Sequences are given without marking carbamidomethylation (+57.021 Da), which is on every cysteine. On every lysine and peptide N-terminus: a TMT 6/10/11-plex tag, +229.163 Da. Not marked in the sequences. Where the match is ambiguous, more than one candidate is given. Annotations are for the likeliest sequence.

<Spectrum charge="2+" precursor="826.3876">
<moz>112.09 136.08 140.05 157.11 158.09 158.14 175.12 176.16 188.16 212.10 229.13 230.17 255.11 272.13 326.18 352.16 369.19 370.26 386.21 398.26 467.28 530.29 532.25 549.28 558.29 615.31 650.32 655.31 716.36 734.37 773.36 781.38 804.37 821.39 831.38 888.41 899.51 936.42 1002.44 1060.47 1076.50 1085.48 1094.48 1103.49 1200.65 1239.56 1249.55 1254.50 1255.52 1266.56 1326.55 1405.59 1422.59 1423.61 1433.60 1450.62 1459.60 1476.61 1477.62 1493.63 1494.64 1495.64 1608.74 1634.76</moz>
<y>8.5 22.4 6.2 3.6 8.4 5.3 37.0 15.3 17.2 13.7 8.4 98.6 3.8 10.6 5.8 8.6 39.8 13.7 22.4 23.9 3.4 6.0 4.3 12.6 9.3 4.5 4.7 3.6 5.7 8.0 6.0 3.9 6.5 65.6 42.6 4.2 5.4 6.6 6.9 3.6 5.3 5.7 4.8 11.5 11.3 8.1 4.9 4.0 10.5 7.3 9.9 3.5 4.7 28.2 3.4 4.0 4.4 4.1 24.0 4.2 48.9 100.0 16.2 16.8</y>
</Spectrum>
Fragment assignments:
  175.12 y1
  386.21 y3
  549.28 y4
  650.32 y5
  821.39 y7
  936.42 y8
  1094.48 y10
  1254.50 y11
  398.26 b2
  558.29 b3
  615.31 b4
  716.36 b5
  831.38 b6
  888.41 b7
  1002.44 b8
  1103.49 b9
  1266.56 b10
  157.11 y1-H2O
  158.09 y1-NH3
  272.13 y2-NH3
  369.19 y3-NH3
  532.25 y4-NH3
  1085.48 b9-H2O
  370.26 a2
  530.29 a3
  212.10 PN internal
  112.09 R-NH3 immonium
  136.08 Y immonium
  230.17 whole tag
Candidate sequences:
1. PACGTDGNTYPNR	very strong
Modified residues: only the fixed ones; Elemental formula: C65[13C]4H107N20[15N]O24S; Calculated monoisotopic mass: 1650.7623 Da; Explained intensity: 55%; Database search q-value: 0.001; Protein match: Kazal-like domain-containing protein (NEMVEDRAFT_v1g113651, A7SCV8); Precursor neutral mass: 1650.761 Da

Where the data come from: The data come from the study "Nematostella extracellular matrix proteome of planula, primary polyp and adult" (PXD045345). The biological material was derived from Nematostella vectensis. Sample conditions: material: decellularized mesoglea (extracellular matrix). The proteins had been digested by trypsin. Instrument: Q Exactive.